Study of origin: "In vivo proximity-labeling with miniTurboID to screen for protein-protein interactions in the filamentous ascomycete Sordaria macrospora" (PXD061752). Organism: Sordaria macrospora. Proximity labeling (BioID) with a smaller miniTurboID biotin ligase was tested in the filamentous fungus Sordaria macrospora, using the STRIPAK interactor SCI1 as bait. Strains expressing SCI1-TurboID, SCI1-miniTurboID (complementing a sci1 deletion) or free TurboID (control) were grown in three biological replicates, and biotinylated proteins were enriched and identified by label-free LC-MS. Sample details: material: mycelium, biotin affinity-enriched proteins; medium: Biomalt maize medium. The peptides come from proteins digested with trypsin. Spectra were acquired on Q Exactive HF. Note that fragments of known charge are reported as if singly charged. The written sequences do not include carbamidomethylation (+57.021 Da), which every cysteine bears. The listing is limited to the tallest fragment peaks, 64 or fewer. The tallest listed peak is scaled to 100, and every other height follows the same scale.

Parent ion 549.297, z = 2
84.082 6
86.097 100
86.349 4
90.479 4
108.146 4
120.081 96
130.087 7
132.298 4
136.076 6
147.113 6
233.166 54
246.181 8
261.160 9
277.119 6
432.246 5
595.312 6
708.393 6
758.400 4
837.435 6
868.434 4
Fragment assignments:
| m/z | ion |
|---|---|
| 84.082 | imm. K-NH3 |
| 86.097 | imm. L/I |
| 120.081 | imm. F |
| 130.087 | y1-NH3 |
| 136.076 | imm. Y |
| 147.113 | y1 |
| 233.166 | a2 |
| 246.181 | y2 |
| 261.160 | b2 |
| 277.119 | int FE |
| 432.246 | y4 |
| 595.312 | y5 |
| 708.393 | y6 |
| 837.435 | y7 |
Peptide: LFELYDAVK
Certainty: confident
Could also be: n/a
Modified residues: none
Chemical formula: C53H80N10O15
Calculated monoisotopic mass: 1096.5805 Da
Intensity explained: 93%
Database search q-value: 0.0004